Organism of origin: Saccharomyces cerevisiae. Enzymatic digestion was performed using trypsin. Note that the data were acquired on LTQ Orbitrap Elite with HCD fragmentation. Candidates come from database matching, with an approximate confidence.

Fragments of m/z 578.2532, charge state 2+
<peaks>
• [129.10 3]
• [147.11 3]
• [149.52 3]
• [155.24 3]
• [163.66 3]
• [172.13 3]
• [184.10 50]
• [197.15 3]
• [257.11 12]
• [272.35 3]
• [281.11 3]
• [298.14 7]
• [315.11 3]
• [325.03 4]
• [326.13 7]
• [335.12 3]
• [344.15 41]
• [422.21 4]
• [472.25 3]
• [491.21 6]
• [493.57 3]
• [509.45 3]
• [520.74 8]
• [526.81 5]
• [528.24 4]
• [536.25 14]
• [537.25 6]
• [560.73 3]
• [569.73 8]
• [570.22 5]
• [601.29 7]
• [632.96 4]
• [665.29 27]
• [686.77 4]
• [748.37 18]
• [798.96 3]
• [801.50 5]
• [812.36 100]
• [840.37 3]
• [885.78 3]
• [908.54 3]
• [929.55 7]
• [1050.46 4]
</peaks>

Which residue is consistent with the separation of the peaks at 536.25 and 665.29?
With a residue mass of 129.04, glutamate (E) matches the gap of 129.04.

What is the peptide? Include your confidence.
DK[Succinyl]FENM[Oxidation]GAK, near certain, 99%

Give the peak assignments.
129.10 (y1-H2O), 147.11 (y1), 326.13 (b2-H2O), 344.15 (b2), 422.21 (y4), 472.25 (y5-CH4SO), 491.21 (b3), 520.74 (y8 2+), 536.25 (y5), 601.29 (y6-CH4SO), 665.29 (y6), 748.37 (y7-CH4SO), 812.36 (y7)